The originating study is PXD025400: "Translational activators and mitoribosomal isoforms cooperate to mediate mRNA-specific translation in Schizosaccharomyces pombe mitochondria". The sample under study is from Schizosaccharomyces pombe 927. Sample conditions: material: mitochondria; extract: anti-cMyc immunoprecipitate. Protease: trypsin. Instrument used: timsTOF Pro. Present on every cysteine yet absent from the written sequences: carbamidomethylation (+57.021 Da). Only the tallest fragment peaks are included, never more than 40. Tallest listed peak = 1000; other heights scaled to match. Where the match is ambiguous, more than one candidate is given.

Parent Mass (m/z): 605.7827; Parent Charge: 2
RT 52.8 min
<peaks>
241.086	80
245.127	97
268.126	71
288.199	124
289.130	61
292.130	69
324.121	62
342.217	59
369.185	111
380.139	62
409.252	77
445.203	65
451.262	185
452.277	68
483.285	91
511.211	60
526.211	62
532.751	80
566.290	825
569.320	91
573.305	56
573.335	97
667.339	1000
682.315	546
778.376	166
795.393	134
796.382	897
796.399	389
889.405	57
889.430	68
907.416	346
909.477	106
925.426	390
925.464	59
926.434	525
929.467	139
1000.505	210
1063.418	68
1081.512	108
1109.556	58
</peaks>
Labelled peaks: y2 = 288.199; y3 = 451.262; y4 = 566.290; y5 = 667.339; y6 = 796.382; y7 = 925.426; y9 = 1081.512; y6-H2O = 778.376; y7-H2O = 907.416; y9-NH3++ = 532.751; b3-H2O = 268.126; b5-H2O = 526.211
Rank 1: EGVEETDYLR (prob. 99%)
Mods: none; Chemical formula: C51H79N13O21; Calculated mass: 1209.5513 Da; Precursor mass error: -0.4 ppm; Share of listed intensity explained: 54%; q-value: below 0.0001; Source protein: ABC1 family protein C10F6.14c (SPAC10F6.14c, O42653); Location: 269-278; Measured neutral mass: 1209.551 Da